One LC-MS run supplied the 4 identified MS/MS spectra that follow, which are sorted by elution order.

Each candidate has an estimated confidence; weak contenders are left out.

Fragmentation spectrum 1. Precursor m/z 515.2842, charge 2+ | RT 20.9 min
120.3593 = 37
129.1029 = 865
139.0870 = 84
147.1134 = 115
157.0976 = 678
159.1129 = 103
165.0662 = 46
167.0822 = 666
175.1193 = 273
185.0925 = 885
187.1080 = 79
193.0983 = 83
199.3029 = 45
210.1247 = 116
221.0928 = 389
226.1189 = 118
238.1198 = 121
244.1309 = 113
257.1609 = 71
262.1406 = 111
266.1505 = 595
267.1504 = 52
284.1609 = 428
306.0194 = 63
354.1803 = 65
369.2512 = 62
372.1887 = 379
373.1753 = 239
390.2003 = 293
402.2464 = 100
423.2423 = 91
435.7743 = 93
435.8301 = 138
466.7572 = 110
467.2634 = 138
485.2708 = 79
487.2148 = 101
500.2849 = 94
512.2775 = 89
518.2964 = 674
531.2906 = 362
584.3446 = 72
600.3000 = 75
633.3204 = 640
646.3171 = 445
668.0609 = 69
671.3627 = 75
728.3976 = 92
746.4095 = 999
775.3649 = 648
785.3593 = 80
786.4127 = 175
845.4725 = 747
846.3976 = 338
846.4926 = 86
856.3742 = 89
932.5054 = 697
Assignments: y1-H2O 129.1029, y1 147.1134, a2 157.0976, int. SV-CO 159.1129, b2-H2O 167.0822, b2 185.0925, int. SV 187.1080, y2-H2O 244.1309, int. KQ 257.1609, y2 262.1406, b3-H2O 266.1505, b3 284.1609, y3-H2O 372.1887, y3-NH3 373.1753, y3 390.2003, y7 2+ 423.2423, y8 2+ 466.7572, int. IDKQ 485.2708, int. DKQD 487.2148, y4-H2O 500.2849, b5 512.2775, y4 518.2964, y5 633.3204, y6-H2O 728.3976, y6 746.4095, y7 845.4725, y8 932.5054
Putative peptide: PSVIDKQDK, 99%
Modifications: none
Organism: Homo sapiens
Neutral mass: 1028.554 Da
Residues the ladder does not order: none

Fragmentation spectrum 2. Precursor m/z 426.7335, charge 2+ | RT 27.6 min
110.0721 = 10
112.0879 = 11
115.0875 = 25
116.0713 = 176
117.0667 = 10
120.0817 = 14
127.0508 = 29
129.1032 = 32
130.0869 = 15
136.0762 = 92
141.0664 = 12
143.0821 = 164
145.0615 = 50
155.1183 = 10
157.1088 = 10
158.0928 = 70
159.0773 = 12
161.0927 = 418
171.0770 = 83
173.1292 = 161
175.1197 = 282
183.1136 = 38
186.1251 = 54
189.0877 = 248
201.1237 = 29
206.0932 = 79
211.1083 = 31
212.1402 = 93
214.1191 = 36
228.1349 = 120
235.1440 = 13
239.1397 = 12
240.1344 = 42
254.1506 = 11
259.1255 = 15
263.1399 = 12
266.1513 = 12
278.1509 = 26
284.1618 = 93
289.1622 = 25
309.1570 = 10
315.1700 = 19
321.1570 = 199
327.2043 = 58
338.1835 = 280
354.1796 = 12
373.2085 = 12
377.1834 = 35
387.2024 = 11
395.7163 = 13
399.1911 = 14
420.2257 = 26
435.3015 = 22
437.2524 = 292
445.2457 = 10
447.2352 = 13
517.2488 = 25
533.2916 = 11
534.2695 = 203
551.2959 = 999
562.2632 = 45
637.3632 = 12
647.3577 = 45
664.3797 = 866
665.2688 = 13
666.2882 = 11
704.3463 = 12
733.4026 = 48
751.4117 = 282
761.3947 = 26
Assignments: imm(R-NH3) 112.0879, imm(Y) 136.0762, y1-H2O 157.1088, y1-NH3 158.0928, a2 161.0927, b2-H2O 171.0770, int. SL-CO 173.1292, y1 175.1197, int. SL-H2O 183.1136, int. NV-CO 186.1251, b2 189.0877, int. SL 201.1237, int. NV 214.1191, int. LN 228.1349, int. VY-CO 235.1440, int. VY 263.1399, b3-H2O 284.1618, int. SLN 315.1700, y2-NH3 321.1570, int. LNV 327.2043, y2 338.1835, int. NVY 377.1834, b4-NH3 399.1911, y3-NH3 420.2257, y3 437.2524, y4-NH3 534.2695, y4 551.2959, y5-NH3 647.3577, y5 664.3797, y6-H2O 733.4026, y6 751.4117
Putative peptide: TSLNVYR, 99%
Modifications: none
Organism: Homo sapiens
Neutral mass: 851.452 Da
Residues the ladder does not order: none

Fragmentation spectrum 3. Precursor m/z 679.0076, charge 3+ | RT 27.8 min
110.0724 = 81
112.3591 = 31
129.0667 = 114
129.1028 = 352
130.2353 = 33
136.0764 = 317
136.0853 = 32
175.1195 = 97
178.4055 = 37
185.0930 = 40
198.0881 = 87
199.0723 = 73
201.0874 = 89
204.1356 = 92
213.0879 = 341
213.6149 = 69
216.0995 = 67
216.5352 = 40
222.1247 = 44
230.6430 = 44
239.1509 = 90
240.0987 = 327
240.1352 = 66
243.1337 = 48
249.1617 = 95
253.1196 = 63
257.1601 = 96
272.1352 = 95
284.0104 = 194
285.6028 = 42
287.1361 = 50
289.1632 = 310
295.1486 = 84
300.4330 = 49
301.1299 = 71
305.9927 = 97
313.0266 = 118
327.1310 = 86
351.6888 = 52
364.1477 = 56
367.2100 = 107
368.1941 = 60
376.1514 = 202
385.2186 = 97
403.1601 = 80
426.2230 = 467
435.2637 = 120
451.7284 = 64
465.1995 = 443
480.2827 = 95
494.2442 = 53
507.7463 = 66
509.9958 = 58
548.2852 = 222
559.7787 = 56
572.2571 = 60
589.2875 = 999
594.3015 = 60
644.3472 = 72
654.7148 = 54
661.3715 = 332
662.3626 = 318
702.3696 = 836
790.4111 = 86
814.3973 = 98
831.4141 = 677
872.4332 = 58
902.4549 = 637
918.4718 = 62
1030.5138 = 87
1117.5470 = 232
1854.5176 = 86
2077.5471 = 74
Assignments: imm(H) 110.0724, imm(Y) 136.0764, y1 175.1195, int. QS-H2O 198.0881, int. AE 201.0874, y3 2+ 213.6149, int. QS 216.0995, b2-H2O 239.1509, b2-NH3 240.1352, int. IE 243.1337, b2 257.1601, y2-NH3 272.1352, int. SQA 287.1361, y2 289.1632, y4 2+ 295.1486, int. YH 301.1299, y5 2+ 351.6888, b3-H2O 367.2100, b3-NH3 368.1941, b3 385.2186, y3 426.2230, y7 2+ 451.7284, b8-H2O 2+ 494.2442, b4 548.2852, y4-NH3 572.2571, y4 589.2875, b5-NH3 644.3472, b5 661.3715, y5 702.3696, b6 790.4111, y6-NH3 814.3973, y6 831.4141, y7 902.4549, b7 918.4718, y8 1030.5138, y9 1117.5470
Putative peptide: KQQYIEQSQAEIYHNR, 99%
Modifications: none
Organism: Homo sapiens
Neutral mass: 2034.001 Da
Residues the ladder does not order: K1-Q2

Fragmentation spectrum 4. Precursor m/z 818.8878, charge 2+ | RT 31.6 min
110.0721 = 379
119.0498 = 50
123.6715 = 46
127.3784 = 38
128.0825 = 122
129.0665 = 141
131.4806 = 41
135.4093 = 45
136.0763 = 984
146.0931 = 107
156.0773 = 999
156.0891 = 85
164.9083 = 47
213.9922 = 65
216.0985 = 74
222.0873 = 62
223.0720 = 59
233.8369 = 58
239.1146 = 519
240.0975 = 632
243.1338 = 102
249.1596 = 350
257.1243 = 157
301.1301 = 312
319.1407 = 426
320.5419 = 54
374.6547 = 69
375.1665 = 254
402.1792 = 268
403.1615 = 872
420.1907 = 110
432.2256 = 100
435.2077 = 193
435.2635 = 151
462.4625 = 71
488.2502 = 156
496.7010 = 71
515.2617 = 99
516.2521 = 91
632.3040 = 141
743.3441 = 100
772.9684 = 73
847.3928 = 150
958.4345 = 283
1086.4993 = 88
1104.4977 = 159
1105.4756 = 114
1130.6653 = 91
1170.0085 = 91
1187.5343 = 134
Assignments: imm(H) 110.0721, imm(Y) 136.0763, y1 156.0773, int. QS 216.0985, b2-H2O 239.1146, b2-NH3 240.0975, int. IE 243.1338, b2 257.1243, y2-H2O 301.1301, y2 319.1407, b3-H2O 402.1792, b3-NH3 403.1615, b3 420.1907, y3 432.2256, b4-H2O 515.2617, b4-NH3 516.2521, y5 632.3040, y6-NH3 743.3441, y7 847.3928, y8-NH3 958.4345, y9-H2O 1086.4993, y9 1104.4977, b10-H2O 1187.5343
Putative peptide: QQYIEQSQAEIYH, 99%
Modifications: none
Organism: Homo sapiens
Neutral mass: 1635.761 Da
Residues the ladder does not order: E5-Q6, S7-Q8, A9-E10

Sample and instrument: Sample species: Homo sapiens. Precursors were fragmented using HCD.